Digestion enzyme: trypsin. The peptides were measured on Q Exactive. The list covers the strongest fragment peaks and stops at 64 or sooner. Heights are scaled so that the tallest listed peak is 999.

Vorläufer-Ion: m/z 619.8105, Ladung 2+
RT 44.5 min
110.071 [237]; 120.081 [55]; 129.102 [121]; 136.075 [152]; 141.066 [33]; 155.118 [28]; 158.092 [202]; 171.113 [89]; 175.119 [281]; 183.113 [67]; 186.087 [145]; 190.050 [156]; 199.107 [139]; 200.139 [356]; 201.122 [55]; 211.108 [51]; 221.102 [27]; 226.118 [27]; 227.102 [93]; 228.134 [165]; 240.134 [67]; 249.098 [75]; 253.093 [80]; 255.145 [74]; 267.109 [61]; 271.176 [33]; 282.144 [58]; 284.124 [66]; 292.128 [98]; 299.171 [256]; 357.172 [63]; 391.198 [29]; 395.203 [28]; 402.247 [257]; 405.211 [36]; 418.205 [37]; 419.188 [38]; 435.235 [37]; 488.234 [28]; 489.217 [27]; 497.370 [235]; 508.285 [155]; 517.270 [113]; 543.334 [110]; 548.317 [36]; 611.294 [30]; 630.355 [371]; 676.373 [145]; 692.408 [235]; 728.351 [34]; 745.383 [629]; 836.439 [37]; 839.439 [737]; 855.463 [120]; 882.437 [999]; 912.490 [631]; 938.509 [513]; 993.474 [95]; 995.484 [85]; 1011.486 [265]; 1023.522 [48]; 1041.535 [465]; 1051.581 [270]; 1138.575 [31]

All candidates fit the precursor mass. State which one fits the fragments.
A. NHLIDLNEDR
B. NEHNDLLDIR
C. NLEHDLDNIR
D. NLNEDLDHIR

Answer: C
How many b and y ions match? 2 for A, 1 for B, 10 for C and 3 for D.

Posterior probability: 99%
Identified fragments: 882.44: y7, 745.38: y6, 630.36: y5, 200.14: a2, 175.12: y1, 1011.49: y8, 402.25: y3, 110.07: immonium H, 158.09: y1-NH3, 228.13: b2, 517.27: y4, 993.47: y8-H2O, 253.09: HD internal, 249.10: EH-H2O internal, 357.17: b3, 267.11: EH internal, 211.11: b2-NH3, 419.19: b7(2+), 728.35: y6-NH3, 271.18: y2-NH3, 611.29: prec-NH3(2+)
Probable second peptide in the scan: TPEGYAILYGR [z=2] - 199.11: b2, 395.20: y3, 508.29: y4, 692.41: y6, 912.49: y8, 1041.54: y9